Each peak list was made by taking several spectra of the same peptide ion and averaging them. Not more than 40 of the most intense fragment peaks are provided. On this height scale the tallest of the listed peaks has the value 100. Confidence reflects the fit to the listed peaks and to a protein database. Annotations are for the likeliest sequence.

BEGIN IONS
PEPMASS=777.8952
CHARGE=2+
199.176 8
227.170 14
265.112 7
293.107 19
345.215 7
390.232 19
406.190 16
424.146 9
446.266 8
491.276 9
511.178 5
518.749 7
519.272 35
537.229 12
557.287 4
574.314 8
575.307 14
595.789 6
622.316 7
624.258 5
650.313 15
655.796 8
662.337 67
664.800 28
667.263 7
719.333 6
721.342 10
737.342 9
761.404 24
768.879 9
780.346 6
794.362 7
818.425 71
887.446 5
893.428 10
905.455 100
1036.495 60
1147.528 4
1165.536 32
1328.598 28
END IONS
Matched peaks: y3 +VAR = 345.215; y4 +T = 446.266; y5 +E = 575.307; y6 +S = 662.337; y7 +V = 761.404; y8 +G = 818.425; y9 +S = 905.455; y10 +M = 1036.495; y10(2+) = 518.749; y11 +E = 1165.536; y12 +Y = 1328.598; y12(2+) = 664.800; y13(2+) +L = 721.342; b2 +IL = 227.170; b3 +Y = 390.232; b4 +E = 519.272; b5 +M = 650.313; b6 +S = 737.342; b7 +G = 794.362; b8 +V = 893.428; y9-H2O = 887.446; y11-H2O = 1147.528; y12-H2O(2+) = 655.796; b6-H2O = 719.333; a2 = 199.176; a4 = 491.276; a5 = 622.316; parent-H2O(2+) = 768.879; YE-CO internal = 265.112; YE internal = 293.107; LYE internal = 406.190; YEM internal = 424.146; YEMS internal = 511.178; LYEM internal = 537.229
Ranking:
- ILYEMSGVSETVAR	almost certain, 99%
Modified residues: none; Chemical formula: C67H111N17O23S; Calculated monoisotopic mass: 1553.7759 Da; Cleavages seen: 11 of 13; From protein: Large ribosomal subunit protein uL16c (rpl16, P08528); Location: 102-115; Residues whose order the peaks leave open: V12-R14

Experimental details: Species of origin: Zea mays. The fragments were produced by CID.